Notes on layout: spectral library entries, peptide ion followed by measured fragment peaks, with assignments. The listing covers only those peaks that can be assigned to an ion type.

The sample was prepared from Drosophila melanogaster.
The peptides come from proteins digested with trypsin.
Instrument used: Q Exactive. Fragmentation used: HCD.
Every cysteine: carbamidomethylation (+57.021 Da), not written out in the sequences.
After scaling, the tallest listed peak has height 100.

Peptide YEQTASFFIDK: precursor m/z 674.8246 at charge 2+
BEGIN PEAKS
> 101.072 <12> "imm(Q)"
> 102.055 <8> "imm(E)"
> 120.081 <25> "imm(F)"
> 129.103 <19> "y1-H2O"
> 130.086 <9> "y1-NH3"
> 136.076 <100> "imm(Y)"
> 147.113 <18> "y1"
> 155.082 <2> "internal TA-H2O"
> 159.077 <3> "internal AS"
> 173.092 <4> "internal TA"
> 207.114 <10> "internal SF-CO"
> 212.104 <6> "internal QT-H2O"
> 230.114 <3> "internal QT"
> 233.165 <5> "internal FI-CO"
> 235.108 <9> "internal SF"
> 240.098 <5> "internal EQ-H2O"
> 244.129 <2> "y2-H2O"
> 258.109 <5> "internal EQ"
> 261.160 <3> "internal FI"
> 262.140 <24> "y2"
> 265.118 <33> "a2"
> 267.151 <4> "internal FF-CO"
> 288.134 <5> "internal ASF-H2O"
> 293.113 <10> "b2"
> 295.145 <5> "internal FF"
> 306.146 <4> "internal ASF"
> 375.223 <13> "y3"
> 376.187 <3> "internal FID"
> 453.211 <3> "internal ASFF"
> 504.203 <2> "b4-H2O"
> 522.295 <10> "y4"
> 669.361 <5> "y5"
> 756.398 <7> "y6"
> 827.424 <4> "y7"
> 928.489 <3> "y8"
> 929.500 <4> "y8 iso1"
END PEAKS
Reliability: firm

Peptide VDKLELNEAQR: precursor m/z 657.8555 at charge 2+
BEGIN PEAKS
> 101.071 <64> "imm(Q)"
> 112.087 <8> "imm(R-NH3)"
> 158.093 <8> "y1-NH3"
> 175.119 <52> "y1"
> 187.107 <8> "a2"
> 286.152 <13> "y2-NH3"
> 303.176 <10> "y2"
> 325.189 <11> "b3-H2O"
> 353.219 <7> "internal KLE-H2O"
> 371.229 <7> "internal KLE"
> 374.215 <26> "y3"
> 428.287 <7> "a4"
> 438.272 <16> "b4-H2O"
> 456.281 <16> "b4"
> 503.258 <12> "y4"
> 617.303 <43> "y5"
> 730.383 <57> "y6"
> 841.410 <12> "y7-H2O"
> 859.425 <100> "y7"
> 972.510 <84> "y8"
END PEAKS
Reliability: firm

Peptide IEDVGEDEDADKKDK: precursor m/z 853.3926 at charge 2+
BEGIN PEAKS
> 129.103 <48> "y1-H2O"
> 130.085 <16> "y1-NH3"
> 215.140 <62> "a2"
> 243.134 <52> "b2"
> 245.077 <28> "internal ED"
> 257.198 <17> "internal KK"
> 262.140 <26> "y2"
> 358.160 <100> "b3"
> 518.324 <35> "y4"
> 633.350 <20> "y5"
> 704.385 <14> "y6"
> 1249.549 <24> "y11"
END PEAKS
Reliability: firm